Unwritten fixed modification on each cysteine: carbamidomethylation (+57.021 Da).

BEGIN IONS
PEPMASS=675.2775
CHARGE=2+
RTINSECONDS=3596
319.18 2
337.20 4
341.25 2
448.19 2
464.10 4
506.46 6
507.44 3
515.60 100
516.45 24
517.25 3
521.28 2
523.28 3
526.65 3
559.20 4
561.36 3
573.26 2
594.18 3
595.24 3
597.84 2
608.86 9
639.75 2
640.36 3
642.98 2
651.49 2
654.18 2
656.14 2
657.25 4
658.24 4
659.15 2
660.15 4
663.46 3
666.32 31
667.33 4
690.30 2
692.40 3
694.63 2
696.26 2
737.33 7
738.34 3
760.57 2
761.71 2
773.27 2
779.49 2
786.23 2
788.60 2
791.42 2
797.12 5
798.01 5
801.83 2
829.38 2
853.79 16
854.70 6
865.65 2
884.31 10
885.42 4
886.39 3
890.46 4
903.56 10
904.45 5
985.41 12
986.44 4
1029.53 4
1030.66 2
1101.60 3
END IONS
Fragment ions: 521.28 is y4, 737.33 is y6, 884.31 is y7, 985.41 is y8, 829.38 is b8, 448.19 is b5-H2O, 595.24 is b6-H2O, 696.26 is b7-H2O, 337.20 is a4, 666.32 is parent-H2O++, 738.34 is y6 M+1, 885.42 is y7 M+1, 986.44 is y8 M+1
Best match: GSGYTFTDYAMH 0.75 or other 0.25

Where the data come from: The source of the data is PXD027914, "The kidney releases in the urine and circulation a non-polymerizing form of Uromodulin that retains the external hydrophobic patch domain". Sample origin: Homo sapiens. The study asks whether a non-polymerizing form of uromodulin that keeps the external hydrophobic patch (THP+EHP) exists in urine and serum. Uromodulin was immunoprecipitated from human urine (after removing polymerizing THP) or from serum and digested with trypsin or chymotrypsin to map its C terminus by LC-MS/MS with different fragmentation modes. Recorded for this sample: method: Orbitrap Fusion Lumos, trypsin digest, CID. Cleaved with trypsin. Fragmentation by CID. MS2 resolution: low (0.5 m/z tolerance).